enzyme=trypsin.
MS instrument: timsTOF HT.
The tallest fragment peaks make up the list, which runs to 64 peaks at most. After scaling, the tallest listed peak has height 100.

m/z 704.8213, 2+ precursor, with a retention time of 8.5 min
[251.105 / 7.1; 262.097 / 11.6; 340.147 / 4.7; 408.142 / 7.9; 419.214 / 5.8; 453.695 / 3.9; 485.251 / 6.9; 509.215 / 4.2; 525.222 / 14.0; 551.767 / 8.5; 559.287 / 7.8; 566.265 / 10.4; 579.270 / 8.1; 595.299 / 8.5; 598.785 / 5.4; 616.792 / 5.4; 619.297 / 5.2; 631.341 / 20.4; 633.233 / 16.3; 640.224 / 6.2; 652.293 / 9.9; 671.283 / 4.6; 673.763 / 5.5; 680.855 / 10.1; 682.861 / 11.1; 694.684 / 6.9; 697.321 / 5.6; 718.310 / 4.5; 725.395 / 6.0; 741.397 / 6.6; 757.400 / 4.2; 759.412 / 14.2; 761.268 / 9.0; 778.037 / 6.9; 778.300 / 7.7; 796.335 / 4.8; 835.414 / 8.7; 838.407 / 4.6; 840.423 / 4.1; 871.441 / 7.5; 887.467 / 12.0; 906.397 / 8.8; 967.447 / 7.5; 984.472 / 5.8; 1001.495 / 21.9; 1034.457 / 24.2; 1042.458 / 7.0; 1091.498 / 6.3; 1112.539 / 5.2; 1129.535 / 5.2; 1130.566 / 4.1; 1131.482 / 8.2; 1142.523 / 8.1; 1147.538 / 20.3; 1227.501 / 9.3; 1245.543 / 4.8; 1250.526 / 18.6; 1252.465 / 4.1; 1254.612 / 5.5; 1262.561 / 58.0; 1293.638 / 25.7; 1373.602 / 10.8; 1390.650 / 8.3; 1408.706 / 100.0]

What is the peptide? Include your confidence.
DYENQQKQLDQ
Conf.: firm

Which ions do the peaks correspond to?
b10 = 1262.56, b8 = 1034.46, y8 = 1001.50, y5 = 631.34, b9 = 1147.54, y6 = 759.41, y7 = 887.47, b6-NH3 = 761.27, b7 = 906.40, b3 = 408.14, b6 = 778.30, a2 = 251.11, y6-H2O = 741.40, y8-NH3 = 984.47, b9-H2O = 1129.54, y9-H2O = 1112.54, b10-NH3 = 1245.54, b8-NH3²⁺ = 509.22, y9 = 1130.57, b7²⁺ = 453.70